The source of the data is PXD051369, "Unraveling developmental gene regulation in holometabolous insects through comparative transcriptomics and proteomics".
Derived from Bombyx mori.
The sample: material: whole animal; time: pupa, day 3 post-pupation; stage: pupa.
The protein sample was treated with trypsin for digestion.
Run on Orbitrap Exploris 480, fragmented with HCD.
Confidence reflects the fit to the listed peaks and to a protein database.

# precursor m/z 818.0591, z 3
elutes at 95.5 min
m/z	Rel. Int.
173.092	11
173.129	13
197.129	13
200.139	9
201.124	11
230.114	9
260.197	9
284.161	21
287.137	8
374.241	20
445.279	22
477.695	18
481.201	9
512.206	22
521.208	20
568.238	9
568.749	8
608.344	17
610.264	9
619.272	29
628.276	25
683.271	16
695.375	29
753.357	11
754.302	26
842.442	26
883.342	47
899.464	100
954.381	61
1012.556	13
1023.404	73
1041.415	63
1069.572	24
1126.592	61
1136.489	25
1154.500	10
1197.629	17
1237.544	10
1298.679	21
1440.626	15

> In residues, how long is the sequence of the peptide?
Number of residues: 24.

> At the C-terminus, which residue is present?
Lysine, symbol K.

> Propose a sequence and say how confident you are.
DLDHSDAEASITAGGIGFSYANIK
Confidence: 99%

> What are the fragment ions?
173.092 internal-TA; 201.124 a2; 230.114 internal-TAG; 260.197 y2; 287.137 internal-TAGG; 374.241 y3; 445.279 y4; 477.695 b9^2+; 481.201 b4; 512.206 b10-18^2+; 521.208 b10^2+; 568.238 b5; 568.749 b11-18^2+; 608.344 y5; 619.272 b12-18^2+; 628.276 b12^2+; 683.271 b6; 695.375 y6; 754.302 b7; 842.442 y7; 883.342 b8; 899.464 y8; 954.381 b9; 1012.556 y9; 1023.404 b10-18; 1041.415 b10; 1069.572 y10; 1126.592 y11; 1136.489 b11-18; 1154.500 b11; 1197.629 y12; 1237.544 b12-18; 1298.679 y13; 1440.626 b15